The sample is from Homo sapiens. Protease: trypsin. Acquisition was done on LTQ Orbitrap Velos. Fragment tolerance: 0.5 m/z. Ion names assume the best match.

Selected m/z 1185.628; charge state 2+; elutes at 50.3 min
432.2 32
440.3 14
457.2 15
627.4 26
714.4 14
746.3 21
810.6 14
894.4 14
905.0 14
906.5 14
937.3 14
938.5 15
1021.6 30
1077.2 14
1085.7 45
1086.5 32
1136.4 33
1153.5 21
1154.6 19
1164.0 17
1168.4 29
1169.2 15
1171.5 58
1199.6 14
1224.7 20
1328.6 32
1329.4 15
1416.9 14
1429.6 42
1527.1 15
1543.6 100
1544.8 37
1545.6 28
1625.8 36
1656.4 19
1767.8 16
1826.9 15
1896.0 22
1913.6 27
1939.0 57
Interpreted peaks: y4 (432.2), y11 (1199.6), y12 +E (1328.6), y13 +T (1429.6), y14 +N (1543.6), y17 +EQI (1913.6), y18++ +Q (1021.6), y19++ +K (1085.7), b4 (457.2), b6 +EQ (714.4), b10 (1171.5), b14 (1625.8), b17 +TVL (1939.0), y6-NH3 (627.4), y16-NH3 (1767.8), b4-NH3 (440.3), b7-NH3 (810.6), b10-H2O (1153.5), b10-H2O 13C (1154.6), y14 13C (1544.8)
Rank 1: TVKQEQINTEPLEDTVLSPTK (prob. 0.99)
Modified residues: none
Backbone bonds with an ion: 10 of 20
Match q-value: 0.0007
Protein match: DNA-directed RNA polymerase I subunit RPA34 (POLR1G, O15446)
Organism: Homo sapiens